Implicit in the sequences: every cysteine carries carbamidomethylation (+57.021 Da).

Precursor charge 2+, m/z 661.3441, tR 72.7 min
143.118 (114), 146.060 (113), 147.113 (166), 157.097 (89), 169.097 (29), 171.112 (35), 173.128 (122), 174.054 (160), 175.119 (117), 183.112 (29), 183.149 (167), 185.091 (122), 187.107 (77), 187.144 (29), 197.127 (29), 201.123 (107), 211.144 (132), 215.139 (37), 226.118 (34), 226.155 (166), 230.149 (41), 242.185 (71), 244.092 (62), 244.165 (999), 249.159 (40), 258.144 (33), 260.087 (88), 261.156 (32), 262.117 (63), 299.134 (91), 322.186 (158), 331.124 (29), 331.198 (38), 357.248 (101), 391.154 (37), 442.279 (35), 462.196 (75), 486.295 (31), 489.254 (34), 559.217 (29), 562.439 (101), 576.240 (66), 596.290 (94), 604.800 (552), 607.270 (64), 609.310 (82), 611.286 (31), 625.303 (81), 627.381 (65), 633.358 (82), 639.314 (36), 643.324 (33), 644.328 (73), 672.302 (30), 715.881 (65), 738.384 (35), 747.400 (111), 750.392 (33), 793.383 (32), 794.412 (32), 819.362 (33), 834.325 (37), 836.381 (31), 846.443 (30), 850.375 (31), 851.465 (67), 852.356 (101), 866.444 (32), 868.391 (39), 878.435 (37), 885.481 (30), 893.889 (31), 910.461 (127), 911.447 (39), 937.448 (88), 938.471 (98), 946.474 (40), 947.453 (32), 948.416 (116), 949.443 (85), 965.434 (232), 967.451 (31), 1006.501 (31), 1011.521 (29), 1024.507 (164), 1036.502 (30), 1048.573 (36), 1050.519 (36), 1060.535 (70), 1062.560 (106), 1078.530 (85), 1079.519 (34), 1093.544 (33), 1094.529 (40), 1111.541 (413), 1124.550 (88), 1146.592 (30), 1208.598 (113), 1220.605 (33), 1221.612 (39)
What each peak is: y(1) (147.113) | internal PS-CO (157.097) | a(2) (183.149) | internal PS (185.091) | b(2) (211.144) | y(2)-H2O (226.155) | y(2) (244.165) | internal NF (262.117) | internal PSN (299.134) | y(3) (357.248) | internal PSNY (462.196) | y(4) (486.295) | internal PSNYN (576.240) | y(10)-NH3²⁺ (596.290) | y(10)²⁺ (604.800) | y(5) (633.358) | b(6)-NH3 (672.302) | y(6) (747.400) | b(7)-NH3 (819.362) | b(7) (836.381) | y(7) (910.461) | b(8)-NH3 (948.416) | b(8) (965.434) | y(8)-H2O (1006.501) | y(8) (1024.507) | a(9) (1050.519) | b(9) (1078.530) | y(9)-H2O (1093.544) | y(9)-NH3 (1094.529) | y(9) (1111.541) | y(10) (1208.598)
Peptide matches:
1) LPSNYNFEIPK: very high
PTMs: none; Precursor mass error: +1.7 ppm; Share of listed intensity explained: 54%; Bonds covered: 10 of 10; Protein match: 2-(3-amino-3-carboxypropyl)histidine synthase subunit 1 (DPH1, Q9BZG8); Residues: 49-59; Protein's organism: Homo sapiens; Precursor neutral mass: 1320.674 Da; Order not fixed by the main ion series: none

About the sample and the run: Source species: Homo sapiens. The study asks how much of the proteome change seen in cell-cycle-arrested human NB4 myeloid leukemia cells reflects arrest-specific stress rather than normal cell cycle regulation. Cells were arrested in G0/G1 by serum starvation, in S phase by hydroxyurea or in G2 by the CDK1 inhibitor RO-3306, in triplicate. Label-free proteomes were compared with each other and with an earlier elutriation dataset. Sample conditions: strain: NB4; material: cells; medium: RPMI-1640; method: label-free nanoLC-MS/MS, Q Exactive, Top10 HCD. Peptides were fragmented with HCD.